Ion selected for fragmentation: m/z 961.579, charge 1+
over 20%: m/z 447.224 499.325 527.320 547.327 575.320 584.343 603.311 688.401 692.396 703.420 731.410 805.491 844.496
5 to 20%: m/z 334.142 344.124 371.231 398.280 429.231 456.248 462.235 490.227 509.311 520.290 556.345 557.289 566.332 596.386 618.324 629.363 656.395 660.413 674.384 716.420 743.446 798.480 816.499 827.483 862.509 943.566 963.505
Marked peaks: y6 692.40, y7 +L 805.49, b4 398.28, b5 +E 527.32, b6 +G 584.34, b7 +F 731.41, b8 +L 844.50, y6-H2O 674.38, b5-H2O 509.31, b6-H2O 566.33, a5 499.33, a6 556.35, a7 703.42, a8 816.50, precursor-H2O 943.57, int(EGF) 334.14, int(LKE) 371.23, int(EGFL) 447.22, int(KEGF) 462.24
Peptide call: GVLKEGFLV
Estimated confidence: 99%
PTMs: none; Chemical formula: C46H76N10O12; Share of listed intensity explained: 66%; Bonds covered: 7 of 8; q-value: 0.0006; Source protein: Pleckstrin-2 (PLEK2, Q9NYT0); Protein positions: 4-12; Protein's organism: Homo sapiens; Observed mass: 960.572 Da

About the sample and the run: The sample was prepared from Homo sapiens. Experimental condition: material: pancreatic islets; clinical group: non-diabetic donor; treatment: none (untreated); extract: HLA class I-bound peptides (W6/32 immunoprecipitation). Keep in mind that nobody digested this sample with a protease before measuring it. The measurements were made on timsTOF SCP.